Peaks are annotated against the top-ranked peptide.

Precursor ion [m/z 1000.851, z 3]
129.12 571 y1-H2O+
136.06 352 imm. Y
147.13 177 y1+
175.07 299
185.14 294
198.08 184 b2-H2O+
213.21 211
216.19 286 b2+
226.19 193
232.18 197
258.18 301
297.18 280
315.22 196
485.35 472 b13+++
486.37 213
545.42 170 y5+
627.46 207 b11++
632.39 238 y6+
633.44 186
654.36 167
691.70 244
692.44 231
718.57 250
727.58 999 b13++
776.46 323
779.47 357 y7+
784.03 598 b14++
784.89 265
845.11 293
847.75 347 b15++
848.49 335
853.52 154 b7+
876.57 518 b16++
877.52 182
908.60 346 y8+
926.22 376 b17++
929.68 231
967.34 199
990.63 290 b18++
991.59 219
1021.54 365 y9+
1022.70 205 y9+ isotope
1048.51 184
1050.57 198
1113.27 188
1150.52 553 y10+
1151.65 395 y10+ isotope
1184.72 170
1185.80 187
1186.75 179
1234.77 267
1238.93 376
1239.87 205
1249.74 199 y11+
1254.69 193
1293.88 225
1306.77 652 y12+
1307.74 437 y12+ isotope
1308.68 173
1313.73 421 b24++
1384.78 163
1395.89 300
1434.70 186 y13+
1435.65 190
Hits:
- KSISHYHETLGEALQGVELEFSGLDIK 0.99
Mods: none | Molecular formula: C134H210N34O44 | Matched intensity: 54% | Cleavages seen: 15 of 26 | From protein: Transmembrane 9 superfamily member 3 (TM9SF3, Q9HD45) | Order taken from the database: K1-S2, I3-H7, E8-G11, E12-A13, G23-L24, D25-I26

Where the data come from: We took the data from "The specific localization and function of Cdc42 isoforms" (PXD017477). The material is from Homo sapiens. GFP-Trap pull-down from transfected HEK cell lysates, on-bead trypsin/LysC digestion, C18 StageTip desalting; nanoLC C18 50 cm, 100 min gradient, Orbitrap Fusion with HCD and ion-trap MS/MS; Sequest HT/Proteome Discoverer search results (.msf). The proteins had been digested by trypsin. Instrument = Orbitrap Fusion; fragmentation = HCD. Fragment m/z values are accurate only to about 0.5.